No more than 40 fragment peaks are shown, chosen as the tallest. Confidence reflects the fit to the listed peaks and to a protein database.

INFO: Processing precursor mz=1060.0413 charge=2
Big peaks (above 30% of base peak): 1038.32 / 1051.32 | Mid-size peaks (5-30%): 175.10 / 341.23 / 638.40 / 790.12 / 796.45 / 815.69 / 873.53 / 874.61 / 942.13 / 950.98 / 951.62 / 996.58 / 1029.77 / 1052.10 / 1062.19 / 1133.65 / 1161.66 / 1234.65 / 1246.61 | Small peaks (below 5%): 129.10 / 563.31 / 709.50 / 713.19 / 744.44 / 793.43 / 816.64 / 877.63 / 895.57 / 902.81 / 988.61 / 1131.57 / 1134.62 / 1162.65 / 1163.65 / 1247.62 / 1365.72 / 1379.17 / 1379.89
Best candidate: TPVKDRFSAEDEALSNIAR (90%)
Formula: C90H147N27O32
Monoisotopic mass: 2118.0705 Da
Share of listed intensity explained: 32%
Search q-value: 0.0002
Protein: Leucine-rich repeat flightless-interacting protein 2 (Lrrfip2, Q91WK0)
Organism: Mus musculus
Precursor neutral mass: 2118.068 Da
Assigned peaks: 175.10 -> y1 | 341.23 -> y3-H2O | 638.40 -> y12²⁺ | 744.44 -> y7 | 790.12 -> y14²⁺ | 873.53 -> y8 | 874.61 -> y8 iso1 | 988.61 -> y9 | 1051.32 -> precursor-H2O²⁺ | 1131.57 -> b10 | 1246.61 -> b11 | 1247.62 -> b11 iso1

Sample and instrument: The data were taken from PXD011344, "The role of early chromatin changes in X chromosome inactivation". The biological source of the sample is Mus musculus. Experimental condition: strain: TX1072 female embryonic stem cell line or derived clone; material: embryonic stem cell nuclear extract; extract: anti-FLAG immunoprecipitation, on-bead digest. enzyme=trypsin. Instrument: Orbitrap Fusion, HCD. Fragments were measured at unit resolution, so match them within 0.5 m/z.